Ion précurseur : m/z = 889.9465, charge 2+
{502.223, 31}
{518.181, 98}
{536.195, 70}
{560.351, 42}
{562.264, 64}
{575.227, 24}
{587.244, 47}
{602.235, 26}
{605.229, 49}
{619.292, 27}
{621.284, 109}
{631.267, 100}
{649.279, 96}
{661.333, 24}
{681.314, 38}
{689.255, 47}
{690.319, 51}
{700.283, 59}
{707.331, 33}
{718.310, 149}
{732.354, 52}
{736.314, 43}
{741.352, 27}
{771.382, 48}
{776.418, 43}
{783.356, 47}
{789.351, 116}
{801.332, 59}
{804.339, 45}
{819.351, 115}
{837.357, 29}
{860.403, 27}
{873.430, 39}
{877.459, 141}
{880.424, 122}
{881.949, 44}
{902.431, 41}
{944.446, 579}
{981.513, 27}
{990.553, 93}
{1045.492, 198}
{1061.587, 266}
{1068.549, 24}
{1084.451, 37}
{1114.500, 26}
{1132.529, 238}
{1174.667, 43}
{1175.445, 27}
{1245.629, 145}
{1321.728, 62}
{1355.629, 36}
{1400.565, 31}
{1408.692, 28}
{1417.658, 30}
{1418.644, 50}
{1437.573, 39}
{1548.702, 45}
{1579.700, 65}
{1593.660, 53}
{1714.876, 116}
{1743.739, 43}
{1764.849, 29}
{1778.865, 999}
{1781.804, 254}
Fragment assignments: 560.351 -> y5; 605.229 -> b6; 690.319 -> a7; 718.310 -> b7; 776.418 -> y7; 789.351 -> b8; 877.459 -> y8; 902.431 -> b9; 990.553 -> y9; 1061.587 -> y10; 1174.667 -> y11; 1321.728 -> y12
Possible sequences: {"AGNQSM[+15.9949]IALTTDLQATK": "90%"}
Modified residues: oxidation on M6
Mass error: -5.4 ppm
Bonds covered: 7 of 16
Protein match: Nesprin-2 (SYNE2, Q8WXH0)
Position in protein: 2660-2676
Organism: Homo sapiens
Observed mass: 1777.878 Da
Order not fixed by the main ion series: A1-S5, T11-D12, L13-K17

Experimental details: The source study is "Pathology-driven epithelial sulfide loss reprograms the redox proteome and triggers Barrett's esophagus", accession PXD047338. The origin of the sample is Homo sapiens. Cleaved with trypsin. Source instrument: timsTOF Pro 2.